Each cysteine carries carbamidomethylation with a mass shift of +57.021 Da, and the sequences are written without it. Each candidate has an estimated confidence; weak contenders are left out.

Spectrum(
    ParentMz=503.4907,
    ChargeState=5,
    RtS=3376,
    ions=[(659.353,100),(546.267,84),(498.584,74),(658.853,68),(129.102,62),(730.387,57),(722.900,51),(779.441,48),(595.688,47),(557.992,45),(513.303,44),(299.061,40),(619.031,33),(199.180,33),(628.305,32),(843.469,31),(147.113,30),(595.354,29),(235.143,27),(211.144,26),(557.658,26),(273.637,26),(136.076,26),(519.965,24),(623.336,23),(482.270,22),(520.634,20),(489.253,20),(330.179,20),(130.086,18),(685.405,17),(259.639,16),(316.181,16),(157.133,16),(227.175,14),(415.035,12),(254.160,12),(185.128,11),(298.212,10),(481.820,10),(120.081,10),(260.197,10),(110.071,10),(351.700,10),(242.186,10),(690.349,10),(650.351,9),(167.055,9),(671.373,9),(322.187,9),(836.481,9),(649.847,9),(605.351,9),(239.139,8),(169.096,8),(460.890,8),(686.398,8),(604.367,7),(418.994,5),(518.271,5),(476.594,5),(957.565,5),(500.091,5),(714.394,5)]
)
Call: PRYELALILKAMQRPETAATLK [secure]
PTMs: none
Formula: C113H193N31O31S
Error: -1.1 ppm
Bond coverage: 12 of 21
Protein: Small ribosomal subunit protein bS6m (MRPS6, P82932)
Protein positions: 2-23
Organism: Homo sapiens
Observed mass: 2512.417 Da
Order not shown by the fragments: P1-R2, Y3-E4, M12-E16, T17-T20
Ion assignments: b5 at 659.35, b4 at 546.27, y12(2+) at 658.85, y1-H2O at 129.10, b6 at 730.39, y13(2+) at 722.90, y14(2+) at 779.44, y16(3+) 13C at 595.69, y15(3+) 13C at 557.99, y17(3+) at 619.03, internal LI-CO at 199.18, b7 at 843.47, y1 at 147.11, y16(3+) at 595.35, y15(3+) at 557.66, b4(2+) at 273.64, imm(Y) at 136.08, y14(3+) at 519.97, y11(2+) at 623.34, y13(3+) at 482.27, b5(2+) at 330.18, y1-NH3 at 130.09, internal LA-CO at 157.13, internal LI at 227.18, b2 at 254.16, internal LA at 185.13, internal LAL at 298.21, y2 at 260.20, y2-H2O at 242.19, y12-H2O(2+) 13C at 650.35, y12-H2O(2+) at 649.85, y6 at 604.37, a4 at 518.27, prec-NH3(5+) at 500.09, y13-NH3(2+) at 714.39

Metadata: Organism: Homo sapiens. Enzymatic digestion was performed using trypsin. Fragmentation method: HCD.